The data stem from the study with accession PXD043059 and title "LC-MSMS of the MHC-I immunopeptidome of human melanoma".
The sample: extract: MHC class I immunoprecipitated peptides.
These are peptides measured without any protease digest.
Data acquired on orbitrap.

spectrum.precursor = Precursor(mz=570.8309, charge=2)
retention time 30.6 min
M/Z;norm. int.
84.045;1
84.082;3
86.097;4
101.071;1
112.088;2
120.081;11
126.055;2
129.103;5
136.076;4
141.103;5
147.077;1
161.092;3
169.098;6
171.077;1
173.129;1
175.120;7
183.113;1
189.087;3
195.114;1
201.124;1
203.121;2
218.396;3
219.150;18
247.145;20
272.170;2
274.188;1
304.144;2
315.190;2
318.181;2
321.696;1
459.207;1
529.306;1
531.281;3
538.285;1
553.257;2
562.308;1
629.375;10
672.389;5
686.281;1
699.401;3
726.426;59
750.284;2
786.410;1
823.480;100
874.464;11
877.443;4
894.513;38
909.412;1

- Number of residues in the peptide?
  Number of residues: 10.

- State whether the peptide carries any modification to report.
  No, none.

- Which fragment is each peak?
  - y1, 175.120
- y5, 629.375
- y5²⁺, 315.190
- y6, 726.426
- y7, 823.480
- y8, 894.513
- b2, 247.145
- b3, 318.181
- a2, 219.150
- internal-AP-CO, 141.103
- internal-AP, 169.098
- internal-PP, 195.114
- Q-NH3 immonium, 84.045
- K-NH3 immonium, 84.082
- Q immonium, 101.071
- R-NH3 immonium, 112.088
- F immonium, 120.081

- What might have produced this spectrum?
  - FVAPPPKTQR, secure

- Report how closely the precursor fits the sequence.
  The expected m/z is 570.8298, making the error +1.9 ppm.

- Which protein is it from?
  Protein polybromo-1 (PBRM1, Q86U86), residues 1594 to 1603.